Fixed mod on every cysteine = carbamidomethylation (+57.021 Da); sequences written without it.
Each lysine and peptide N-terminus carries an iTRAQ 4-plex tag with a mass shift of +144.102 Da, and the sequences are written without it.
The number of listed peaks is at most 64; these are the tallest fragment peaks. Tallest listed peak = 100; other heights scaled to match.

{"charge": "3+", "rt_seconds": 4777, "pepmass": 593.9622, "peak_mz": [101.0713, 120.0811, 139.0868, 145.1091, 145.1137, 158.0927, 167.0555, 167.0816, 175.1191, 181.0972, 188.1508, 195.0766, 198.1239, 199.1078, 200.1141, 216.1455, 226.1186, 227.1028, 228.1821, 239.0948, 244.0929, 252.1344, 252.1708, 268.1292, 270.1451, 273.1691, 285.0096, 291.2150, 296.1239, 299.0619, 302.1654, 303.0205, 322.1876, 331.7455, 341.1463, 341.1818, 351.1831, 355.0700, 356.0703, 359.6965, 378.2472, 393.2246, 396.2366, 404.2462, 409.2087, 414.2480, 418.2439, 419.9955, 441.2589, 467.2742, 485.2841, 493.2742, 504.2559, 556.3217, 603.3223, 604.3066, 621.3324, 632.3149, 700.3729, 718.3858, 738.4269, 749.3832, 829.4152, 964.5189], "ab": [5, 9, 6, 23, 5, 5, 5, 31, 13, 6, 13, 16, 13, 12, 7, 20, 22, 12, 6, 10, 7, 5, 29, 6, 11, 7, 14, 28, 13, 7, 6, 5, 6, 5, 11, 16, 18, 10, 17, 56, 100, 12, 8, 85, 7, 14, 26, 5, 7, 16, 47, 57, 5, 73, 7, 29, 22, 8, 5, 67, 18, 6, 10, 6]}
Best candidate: APTAALS[Phospho]PEPQDSK (firm)
Modifications: phosphorylation on S7
Formula: C68[13C]6H123N18[15N]2O28P
Calculated mass: 1778.8695 Da
Precursor error: -2.7 ppm
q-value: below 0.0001
Fragment assignments:
101.0713	immonium Q
145.1091	intact tag
181.0972	int PT-18
188.1508	a1
198.1239	int PQ-28
199.1078	int PT
216.1455	b1
226.1186	int PQ
227.1028	int PE
244.0929	int QD
252.1344	int PTA-18
270.1451	int PTA
291.2150	y1
302.1654	y4-18^2
341.1463	int PQD
341.1818	int PTAA
351.1831	y5-17^2
359.6965	y5^2
378.2472	y2
396.2366	b3-18
414.2480	b3
467.2742	b4-18
485.2841	b4
493.2742	y3
556.3217	b5
603.3223	y4-18
604.3066	y4-17
621.3324	y4
700.3729	y5-18
718.3858	y5
738.4269	b7-98
829.4152	y6-18
964.5189	b9-98

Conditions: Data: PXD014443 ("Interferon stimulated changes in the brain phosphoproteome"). Sample source (organism): Mus musculus. The sample: material: primary astrocytes; extract: singly phosphorylated peptides; fraction: 2. Proteins were digested with trypsin. Mass spectrometer: Q Exactive.